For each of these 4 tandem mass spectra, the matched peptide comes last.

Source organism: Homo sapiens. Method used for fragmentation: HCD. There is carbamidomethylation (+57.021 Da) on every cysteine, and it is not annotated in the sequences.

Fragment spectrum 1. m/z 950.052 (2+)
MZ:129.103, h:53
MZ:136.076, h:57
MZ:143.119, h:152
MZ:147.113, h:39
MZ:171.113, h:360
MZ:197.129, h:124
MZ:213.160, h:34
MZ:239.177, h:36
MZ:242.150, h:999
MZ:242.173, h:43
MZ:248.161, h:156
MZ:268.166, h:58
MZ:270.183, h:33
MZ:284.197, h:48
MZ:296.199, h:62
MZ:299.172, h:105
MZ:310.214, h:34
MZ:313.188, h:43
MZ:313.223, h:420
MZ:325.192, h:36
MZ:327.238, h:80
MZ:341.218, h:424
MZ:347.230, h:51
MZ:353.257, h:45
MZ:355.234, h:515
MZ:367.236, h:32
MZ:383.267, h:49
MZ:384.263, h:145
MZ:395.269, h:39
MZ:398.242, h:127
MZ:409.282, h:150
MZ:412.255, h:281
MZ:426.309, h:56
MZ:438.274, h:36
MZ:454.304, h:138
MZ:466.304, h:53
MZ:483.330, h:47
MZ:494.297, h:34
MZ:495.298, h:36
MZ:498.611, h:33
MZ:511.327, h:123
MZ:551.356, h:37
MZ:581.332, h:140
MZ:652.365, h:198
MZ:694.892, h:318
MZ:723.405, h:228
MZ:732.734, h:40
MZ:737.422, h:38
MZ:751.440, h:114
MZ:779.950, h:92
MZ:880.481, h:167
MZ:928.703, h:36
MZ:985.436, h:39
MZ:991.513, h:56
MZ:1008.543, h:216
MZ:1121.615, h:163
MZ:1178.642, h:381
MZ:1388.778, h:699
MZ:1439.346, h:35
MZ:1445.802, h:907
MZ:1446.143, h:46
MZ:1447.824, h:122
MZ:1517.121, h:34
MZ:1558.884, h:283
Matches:
1. VAAVLGPLGLQEVASFVTK (almost certain, 99%)
Elemental formula: C88H147N21O25
Protein match: Thiamine-triphosphatase (THTPA, Q9BU02)
Residues: 106-124
Protein's organism: Homo sapiens
Annotation:
MZ:129.103, h:53, annotation:y1-H2O
MZ:136.076, h:57, annotation:none
MZ:143.119, h:152, annotation:a2
MZ:147.113, h:39, annotation:y1
MZ:171.113, h:360, annotation:b2
MZ:197.129, h:124, annotation:none
MZ:213.160, h:34, annotation:int(VL)
MZ:239.177, h:36, annotation:none
MZ:242.150, h:999, annotation:b3
MZ:242.173, h:43, annotation:none
MZ:248.161, h:156, annotation:y2
MZ:268.166, h:58, annotation:int(LGP)
MZ:270.183, h:33, annotation:int(VLG)
MZ:284.197, h:48, annotation:int(AVL)
MZ:296.199, h:62, annotation:none
MZ:299.172, h:105, annotation:int(GLQ)
MZ:310.214, h:34, annotation:none
MZ:313.188, h:43, annotation:none
MZ:313.223, h:420, annotation:a4
MZ:325.192, h:36, annotation:none
MZ:327.238, h:80, annotation:none
MZ:341.218, h:424, annotation:b4
MZ:347.230, h:51, annotation:y3
MZ:353.257, h:45, annotation:none
MZ:355.234, h:515, annotation:int(AAVL)
MZ:367.236, h:32, annotation:int(VLGP)
MZ:383.267, h:49, annotation:none
MZ:384.263, h:145, annotation:none
MZ:395.269, h:39, annotation:none
MZ:398.242, h:127, annotation:none
MZ:409.282, h:150, annotation:none
MZ:412.255, h:281, annotation:int(LGLQ)
MZ:426.309, h:56, annotation:a5
MZ:438.274, h:36, annotation:none
MZ:454.304, h:138, annotation:b5
MZ:466.304, h:53, annotation:none
MZ:483.330, h:47, annotation:a6
MZ:494.297, h:34, annotation:y4
MZ:495.298, h:36, annotation:none
MZ:498.611, h:33, annotation:none
MZ:511.327, h:123, annotation:b6
MZ:551.356, h:37, annotation:none
MZ:581.332, h:140, annotation:y5
MZ:652.365, h:198, annotation:y6
MZ:694.892, h:318, annotation:y13^2+
MZ:723.405, h:228, annotation:y14^2+
MZ:732.734, h:40, annotation:none
MZ:737.422, h:38, annotation:none
MZ:751.440, h:114, annotation:y7
MZ:779.950, h:92, annotation:y15^2+
MZ:880.481, h:167, annotation:y8
MZ:928.703, h:36, annotation:none
MZ:985.436, h:39, annotation:none
MZ:991.513, h:56, annotation:y9-NH3
MZ:1008.543, h:216, annotation:y9
MZ:1121.615, h:163, annotation:y10
MZ:1178.642, h:381, annotation:y11
MZ:1388.778, h:699, annotation:y13
MZ:1439.346, h:35, annotation:none
MZ:1445.802, h:907, annotation:y14
MZ:1446.143, h:46, annotation:none
MZ:1447.824, h:122, annotation:none
MZ:1517.121, h:34, annotation:none
MZ:1558.884, h:283, annotation:y15

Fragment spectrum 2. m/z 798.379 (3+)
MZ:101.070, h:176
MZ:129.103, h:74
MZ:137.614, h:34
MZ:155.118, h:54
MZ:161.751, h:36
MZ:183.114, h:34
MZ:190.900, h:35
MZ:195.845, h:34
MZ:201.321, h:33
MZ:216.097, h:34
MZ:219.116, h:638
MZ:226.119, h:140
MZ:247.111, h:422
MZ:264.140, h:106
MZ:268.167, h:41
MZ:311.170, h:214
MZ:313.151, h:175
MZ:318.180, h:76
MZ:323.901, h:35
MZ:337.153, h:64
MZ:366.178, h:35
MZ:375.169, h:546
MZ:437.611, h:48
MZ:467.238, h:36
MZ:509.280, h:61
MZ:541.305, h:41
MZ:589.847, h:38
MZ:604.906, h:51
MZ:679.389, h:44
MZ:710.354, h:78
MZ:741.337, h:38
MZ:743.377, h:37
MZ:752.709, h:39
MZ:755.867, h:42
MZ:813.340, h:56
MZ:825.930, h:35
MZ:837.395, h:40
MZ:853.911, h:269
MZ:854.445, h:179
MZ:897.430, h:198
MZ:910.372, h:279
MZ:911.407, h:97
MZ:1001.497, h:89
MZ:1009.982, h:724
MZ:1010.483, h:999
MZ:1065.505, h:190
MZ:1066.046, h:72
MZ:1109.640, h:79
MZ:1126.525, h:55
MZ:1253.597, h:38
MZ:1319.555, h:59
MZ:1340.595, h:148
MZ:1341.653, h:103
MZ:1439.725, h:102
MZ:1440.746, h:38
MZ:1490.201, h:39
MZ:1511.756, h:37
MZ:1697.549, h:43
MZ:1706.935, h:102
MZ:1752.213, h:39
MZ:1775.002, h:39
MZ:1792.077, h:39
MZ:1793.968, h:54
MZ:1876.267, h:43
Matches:
1. M[Oxidation]VQPQSPVAVSQSKPGCYDNGK (highly likely, 90%)
Elemental formula: C100H161N29O35S2
Protein match: Fibronectin (FN1, P02751)
Residues: 36-57
Protein's organism: Homo sapiens
Annotation:
MZ:101.070, h:176, annotation:imm(Q)
MZ:129.103, h:74, annotation:y1-H2O
MZ:137.614, h:34, annotation:none
MZ:155.118, h:54, annotation:none
MZ:161.751, h:36, annotation:none
MZ:183.114, h:34, annotation:b2-CH4SO
MZ:190.900, h:35, annotation:none
MZ:195.845, h:34, annotation:none
MZ:201.321, h:33, annotation:none
MZ:216.097, h:34, annotation:int(QS)
MZ:219.116, h:638, annotation:a2
MZ:226.119, h:140, annotation:int(QP)
MZ:247.111, h:422, annotation:b2
MZ:264.140, h:106, annotation:none
MZ:268.167, h:41, annotation:int(PVA)
MZ:311.170, h:214, annotation:b3-CH4SO
MZ:313.151, h:175, annotation:int(PQS)
MZ:318.180, h:76, annotation:y3
MZ:323.901, h:35, annotation:none
MZ:337.153, h:64, annotation:none
MZ:366.178, h:35, annotation:none
MZ:375.169, h:546, annotation:b3
MZ:437.611, h:48, annotation:none
MZ:467.238, h:36, annotation:none
MZ:509.280, h:61, annotation:none
MZ:541.305, h:41, annotation:none
MZ:589.847, h:38, annotation:none
MZ:604.906, h:51, annotation:none
MZ:679.389, h:44, annotation:none
MZ:710.354, h:78, annotation:none
MZ:741.337, h:38, annotation:none
MZ:743.377, h:37, annotation:none
MZ:752.709, h:39, annotation:none
MZ:755.867, h:42, annotation:none
MZ:813.340, h:56, annotation:none
MZ:825.930, h:35, annotation:none
MZ:837.395, h:40, annotation:none
MZ:853.911, h:269, annotation:y16^2+
MZ:854.445, h:179, annotation:none
MZ:897.430, h:198, annotation:y17^2+
MZ:910.372, h:279, annotation:y8
MZ:911.407, h:97, annotation:none
MZ:1001.497, h:89, annotation:none
MZ:1009.982, h:724, annotation:y19^2+
MZ:1010.483, h:999, annotation:y19^2+ 13C
MZ:1065.505, h:190, annotation:y20-NH3^2+
MZ:1066.046, h:72, annotation:none
MZ:1109.640, h:79, annotation:none
MZ:1126.525, h:55, annotation:none
MZ:1253.597, h:38, annotation:none
MZ:1319.555, h:59, annotation:none
MZ:1340.595, h:148, annotation:y12
MZ:1341.653, h:103, annotation:none
MZ:1439.725, h:102, annotation:none
MZ:1440.746, h:38, annotation:none
MZ:1490.201, h:39, annotation:none
MZ:1511.756, h:37, annotation:none
MZ:1697.549, h:43, annotation:none
MZ:1706.935, h:102, annotation:none
MZ:1752.213, h:39, annotation:none
MZ:1775.002, h:39, annotation:none
MZ:1792.077, h:39, annotation:none
MZ:1793.968, h:54, annotation:none
MZ:1876.267, h:43, annotation:none

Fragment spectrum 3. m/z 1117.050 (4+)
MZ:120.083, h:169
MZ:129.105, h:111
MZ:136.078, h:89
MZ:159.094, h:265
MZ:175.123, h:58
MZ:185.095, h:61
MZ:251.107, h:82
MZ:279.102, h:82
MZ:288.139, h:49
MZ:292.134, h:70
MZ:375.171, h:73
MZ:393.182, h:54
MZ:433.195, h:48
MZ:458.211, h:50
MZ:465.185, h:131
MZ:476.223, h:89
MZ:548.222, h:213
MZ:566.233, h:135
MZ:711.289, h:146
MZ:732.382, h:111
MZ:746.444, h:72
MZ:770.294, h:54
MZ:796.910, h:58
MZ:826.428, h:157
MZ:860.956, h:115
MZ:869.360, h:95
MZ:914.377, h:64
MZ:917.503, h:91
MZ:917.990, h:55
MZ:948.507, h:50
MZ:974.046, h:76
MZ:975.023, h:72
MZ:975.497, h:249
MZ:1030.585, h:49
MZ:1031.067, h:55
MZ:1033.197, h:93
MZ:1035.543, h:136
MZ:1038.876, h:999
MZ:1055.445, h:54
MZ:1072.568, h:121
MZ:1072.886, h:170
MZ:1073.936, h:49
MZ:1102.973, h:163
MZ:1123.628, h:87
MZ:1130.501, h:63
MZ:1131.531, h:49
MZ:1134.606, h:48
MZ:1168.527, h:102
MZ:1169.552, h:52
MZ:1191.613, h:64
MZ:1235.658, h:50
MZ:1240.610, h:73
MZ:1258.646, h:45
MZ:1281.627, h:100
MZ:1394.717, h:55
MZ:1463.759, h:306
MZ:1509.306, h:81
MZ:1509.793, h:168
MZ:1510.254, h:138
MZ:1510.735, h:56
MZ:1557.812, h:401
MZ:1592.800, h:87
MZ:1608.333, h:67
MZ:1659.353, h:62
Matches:
1. YWTYQGSFTTPPCEECIVWLLLKEPMTVSSDQMAKLR (highly likely, 90%)
Elemental formula: C201H306N48O59S4
Protein match: Carbonic anhydrase 3 (CA3, P07451)
Residues: 190-226
Protein's organism: Homo sapiens
Annotation:
MZ:120.083, h:169, annotation:imm(F)
MZ:129.105, h:111, annotation:none
MZ:136.078, h:89, annotation:imm(Y)
MZ:159.094, h:265, annotation:imm(W)
MZ:175.123, h:58, annotation:y1
MZ:185.095, h:61, annotation:none
MZ:251.107, h:82, annotation:none
MZ:279.102, h:82, annotation:none
MZ:288.139, h:49, annotation:none
MZ:292.134, h:70, annotation:int(GSF)
MZ:375.171, h:73, annotation:int(TYQ-H2O)
MZ:393.182, h:54, annotation:int(TYQ)
MZ:433.195, h:48, annotation:b3-H2O
MZ:458.211, h:50, annotation:none
MZ:465.185, h:131, annotation:none
MZ:476.223, h:89, annotation:none
MZ:548.222, h:213, annotation:none
MZ:566.233, h:135, annotation:none
MZ:711.289, h:146, annotation:none
MZ:732.382, h:111, annotation:y13^2+
MZ:746.444, h:72, annotation:y6
MZ:770.294, h:54, annotation:none
MZ:796.910, h:58, annotation:y14^2+
MZ:826.428, h:157, annotation:none
MZ:860.956, h:115, annotation:y15^2+
MZ:869.360, h:95, annotation:b7-NH3
MZ:914.377, h:64, annotation:none
MZ:917.503, h:91, annotation:y16^2+
MZ:917.990, h:55, annotation:none
MZ:948.507, h:50, annotation:y8
MZ:974.046, h:76, annotation:y17^2+
MZ:975.023, h:72, annotation:none
MZ:975.497, h:249, annotation:none
MZ:1030.585, h:49, annotation:y18^2+
MZ:1031.067, h:55, annotation:none
MZ:1033.197, h:93, annotation:none
MZ:1035.543, h:136, annotation:y9
MZ:1038.876, h:999, annotation:none
MZ:1055.445, h:54, annotation:none
MZ:1072.568, h:121, annotation:none
MZ:1072.886, h:170, annotation:none
MZ:1073.936, h:49, annotation:none
MZ:1102.973, h:163, annotation:none
MZ:1123.628, h:87, annotation:y19^2+
MZ:1130.501, h:63, annotation:none
MZ:1131.531, h:49, annotation:none
MZ:1134.606, h:48, annotation:y10
MZ:1168.527, h:102, annotation:none
MZ:1169.552, h:52, annotation:none
MZ:1191.613, h:64, annotation:none
MZ:1235.658, h:50, annotation:y11
MZ:1240.610, h:73, annotation:none
MZ:1258.646, h:45, annotation:none
MZ:1281.627, h:100, annotation:none
MZ:1394.717, h:55, annotation:none
MZ:1463.759, h:306, annotation:y13
MZ:1509.306, h:81, annotation:none
MZ:1509.793, h:168, annotation:none
MZ:1510.254, h:138, annotation:y25-NH3^2+
MZ:1510.735, h:56, annotation:none
MZ:1557.812, h:401, annotation:none
MZ:1592.800, h:87, annotation:y14
MZ:1608.333, h:67, annotation:none
MZ:1659.353, h:62, annotation:none

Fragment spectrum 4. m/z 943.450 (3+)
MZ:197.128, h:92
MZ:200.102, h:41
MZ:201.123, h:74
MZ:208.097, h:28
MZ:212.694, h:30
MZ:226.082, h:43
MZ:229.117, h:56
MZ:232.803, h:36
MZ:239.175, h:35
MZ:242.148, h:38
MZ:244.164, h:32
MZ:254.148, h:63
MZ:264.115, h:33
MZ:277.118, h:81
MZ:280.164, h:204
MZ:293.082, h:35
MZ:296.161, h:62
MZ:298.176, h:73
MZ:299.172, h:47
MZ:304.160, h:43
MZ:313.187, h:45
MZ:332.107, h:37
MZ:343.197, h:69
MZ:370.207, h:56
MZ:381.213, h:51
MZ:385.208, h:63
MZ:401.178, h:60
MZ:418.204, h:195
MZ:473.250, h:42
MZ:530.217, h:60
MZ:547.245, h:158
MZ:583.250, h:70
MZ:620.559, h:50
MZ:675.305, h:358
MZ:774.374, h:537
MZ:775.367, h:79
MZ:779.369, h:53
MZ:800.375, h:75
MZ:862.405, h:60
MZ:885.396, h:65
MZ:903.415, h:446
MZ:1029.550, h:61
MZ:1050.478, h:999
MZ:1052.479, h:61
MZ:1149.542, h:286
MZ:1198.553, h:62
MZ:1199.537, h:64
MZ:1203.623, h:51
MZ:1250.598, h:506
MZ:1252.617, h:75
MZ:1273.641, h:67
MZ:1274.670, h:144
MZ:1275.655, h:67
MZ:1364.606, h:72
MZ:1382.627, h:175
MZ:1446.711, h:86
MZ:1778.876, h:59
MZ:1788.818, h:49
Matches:
1. [Carbamyl]-KDINDNPPTCPSPVTVFEVQENER (highly likely, 90%)
Elemental formula: C119H186N34O44S
Protein match: Cadherin-17 (CDH17, Q12864)
Residues: 331-354
Protein's organism: Homo sapiens
Annotation:
MZ:197.128, h:92, annotation:int(PV)
MZ:200.102, h:41, annotation:none
MZ:201.123, h:74, annotation:int(VT)
MZ:208.097, h:28, annotation:none
MZ:212.694, h:30, annotation:none
MZ:226.082, h:43, annotation:none
MZ:229.117, h:56, annotation:int(DI)
MZ:232.803, h:36, annotation:none
MZ:239.175, h:35, annotation:none
MZ:242.148, h:38, annotation:none
MZ:244.164, h:32, annotation:none
MZ:254.148, h:63, annotation:none
MZ:264.115, h:33, annotation:none
MZ:277.118, h:81, annotation:int(FE)
MZ:280.164, h:204, annotation:int(PVT-H2O)
MZ:293.082, h:35, annotation:none
MZ:296.161, h:62, annotation:int(PPT)
MZ:298.176, h:73, annotation:int(PVT)
MZ:299.172, h:47, annotation:none
MZ:304.160, h:43, annotation:y2
MZ:313.187, h:45, annotation:none
MZ:332.107, h:37, annotation:none
MZ:343.197, h:69, annotation:none
MZ:370.207, h:56, annotation:none
MZ:381.213, h:51, annotation:int(PSPV)
MZ:385.208, h:63, annotation:int(SPVT)
MZ:401.178, h:60, annotation:y3-NH3
MZ:418.204, h:195, annotation:y3
MZ:473.250, h:42, annotation:none
MZ:530.217, h:60, annotation:y4-NH3
MZ:547.245, h:158, annotation:y4
MZ:583.250, h:70, annotation:none
MZ:620.559, h:50, annotation:none
MZ:675.305, h:358, annotation:y5
MZ:774.374, h:537, annotation:y6
MZ:775.367, h:79, annotation:none
MZ:779.369, h:53, annotation:none
MZ:800.375, h:75, annotation:none
MZ:862.405, h:60, annotation:none
MZ:885.396, h:65, annotation:y7-H2O
MZ:903.415, h:446, annotation:y7
MZ:1029.550, h:61, annotation:none
MZ:1050.478, h:999, annotation:y8
MZ:1052.479, h:61, annotation:none
MZ:1149.542, h:286, annotation:y9
MZ:1198.553, h:62, annotation:none
MZ:1199.537, h:64, annotation:none
MZ:1203.623, h:51, annotation:none
MZ:1250.598, h:506, annotation:y10
MZ:1252.617, h:75, annotation:none
MZ:1273.641, h:67, annotation:none
MZ:1274.670, h:144, annotation:none
MZ:1275.655, h:67, annotation:none
MZ:1364.606, h:72, annotation:b12-H2O
MZ:1382.627, h:175, annotation:none
MZ:1446.711, h:86, annotation:y12
MZ:1778.876, h:59, annotation:none
MZ:1788.818, h:49, annotation:none